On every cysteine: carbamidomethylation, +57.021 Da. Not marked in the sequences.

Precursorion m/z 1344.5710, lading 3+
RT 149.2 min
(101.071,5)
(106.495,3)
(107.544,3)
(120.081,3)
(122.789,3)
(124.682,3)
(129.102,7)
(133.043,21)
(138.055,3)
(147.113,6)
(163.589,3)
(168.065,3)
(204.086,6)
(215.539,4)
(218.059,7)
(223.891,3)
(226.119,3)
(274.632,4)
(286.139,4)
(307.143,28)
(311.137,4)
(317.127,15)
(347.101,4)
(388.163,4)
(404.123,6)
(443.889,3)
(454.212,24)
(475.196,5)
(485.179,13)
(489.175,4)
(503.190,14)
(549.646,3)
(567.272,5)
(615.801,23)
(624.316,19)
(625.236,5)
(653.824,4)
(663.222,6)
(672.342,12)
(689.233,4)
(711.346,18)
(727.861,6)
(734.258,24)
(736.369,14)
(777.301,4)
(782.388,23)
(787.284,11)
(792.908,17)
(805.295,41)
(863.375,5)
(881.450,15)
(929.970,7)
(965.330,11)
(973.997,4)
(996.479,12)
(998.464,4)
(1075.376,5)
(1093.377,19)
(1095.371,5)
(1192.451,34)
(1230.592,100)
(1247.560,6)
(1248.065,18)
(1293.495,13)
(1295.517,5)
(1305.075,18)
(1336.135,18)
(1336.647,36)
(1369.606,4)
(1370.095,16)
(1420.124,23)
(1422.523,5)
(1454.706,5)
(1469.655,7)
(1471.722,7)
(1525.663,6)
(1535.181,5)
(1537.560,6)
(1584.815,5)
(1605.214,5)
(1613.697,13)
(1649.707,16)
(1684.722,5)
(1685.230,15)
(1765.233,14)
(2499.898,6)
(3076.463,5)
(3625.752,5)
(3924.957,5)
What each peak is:
  147.113 y1
  307.143 y2
  454.212 y3
  624.316 y5
  711.346 y6
  782.388 y7
  881.450 y8
  996.479 y9
  567.272 y10++
  1230.592 y11
  615.801 y11++
  672.342 y12++
  1471.722 y13
  736.369 y13++
  1584.815 y14
  792.908 y14++
  1247.560 y22++
  1305.075 y23++
  1369.606 y24++
  1420.124 y25++
  1469.655 y26++
  1613.697 y28++
  1684.722 y30++
  317.127 b3
  503.190 b5
  663.222 b6
  734.258 b7
  805.295 b8
  965.330 b9
  1093.377 b10
  1192.451 b11
  1293.495 b12
  1422.523 b13
  1537.560 b14
  1454.706 y13-NH3
  727.861 y13-NH3++
  485.179 b5-H2O
  787.284 b8-H2O
  1075.376 b10-H2O
  129.102 a2
  475.196 a5
  777.301 a8
  218.059 int(GC)
  286.139 int(DVA)
  347.101 int(CGE)
  388.163 int(CQV)
  404.123 int(GCGE)
  101.071 Q immonium
  120.081 F immonium
  133.043 C(cam) immonium
  1248.065 y22++ M+1
  1685.230 y30++ M+1
Putative peptide: VGCGECAACQVTEDCGACSTCLLQLPHDVASGLFCK picked at isotope +1
Estimated probability: 90%
Modifications: only the fixed ones | Elemental formula: C162H260N48O58S7 | Theoretical neutral mass: 4029.6916 Da | Intensity explained: 76% | Species: Homo sapiens | Measured neutral mass: 4030.691 Da (M+1 peak) | Stretches of unproven order: V1-C3, G4-E5, C15-L22, G32-L33

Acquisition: The origin of the sample is Homo sapiens. The sample: method: strong cation exchange fractionation; extract: strong cation exchange peptide fraction; fraction: SCX fraction 5. Proteins were subjected to digestion with trypsin. The peptide ions were fragmented by HCD.